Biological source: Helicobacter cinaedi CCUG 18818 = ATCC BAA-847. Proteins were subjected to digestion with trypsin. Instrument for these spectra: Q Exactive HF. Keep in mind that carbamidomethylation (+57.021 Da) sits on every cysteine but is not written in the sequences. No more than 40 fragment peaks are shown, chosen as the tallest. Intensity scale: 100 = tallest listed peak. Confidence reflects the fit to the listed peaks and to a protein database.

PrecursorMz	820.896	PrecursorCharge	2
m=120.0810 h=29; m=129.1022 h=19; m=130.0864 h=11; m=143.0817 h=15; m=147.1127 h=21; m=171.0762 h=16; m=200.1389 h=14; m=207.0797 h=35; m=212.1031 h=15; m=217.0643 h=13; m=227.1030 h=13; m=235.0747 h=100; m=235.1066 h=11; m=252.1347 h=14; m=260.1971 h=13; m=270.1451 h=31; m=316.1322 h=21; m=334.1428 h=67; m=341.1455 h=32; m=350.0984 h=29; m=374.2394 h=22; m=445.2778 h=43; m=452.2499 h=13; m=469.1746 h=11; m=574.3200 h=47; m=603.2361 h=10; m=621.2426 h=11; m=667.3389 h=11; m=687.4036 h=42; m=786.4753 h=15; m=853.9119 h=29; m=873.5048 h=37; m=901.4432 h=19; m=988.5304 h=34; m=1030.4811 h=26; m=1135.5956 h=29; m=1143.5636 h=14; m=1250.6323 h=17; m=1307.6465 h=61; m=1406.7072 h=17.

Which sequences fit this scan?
{"M[+15.9949]SVGDFDSVIEANLK": 0.99}

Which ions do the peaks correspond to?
{"immonium F": 120.0810, "y1-18": 129.1022, "y1-17": 130.0864, "y1": 147.1127, "b2-64": 171.0762, "a2": 207.0797, "b2-18": 217.0643, "b2": 235.0747, "y2": 260.1971, "b3-64": 270.1451, "b3-18": 316.1322, "b3": 334.1428, "y3": 374.2394, "y4": 445.2778, "y5": 574.3200, "y6": 687.4036, "y7": 786.4753, "y8": 873.5048, "y9": 988.5304, "y10": 1135.5956, "y11": 1250.6323, "y12": 1307.6465, "y13": 1406.7072}
Another precursor seems to contribute: M[+15.9949]SDFIESFSQFSAK, charge 2, m/z 820.37; its peaks: y4 452.2499, y6 667.3389, y8 901.4432, y9 1030.4811, y10 1143.5636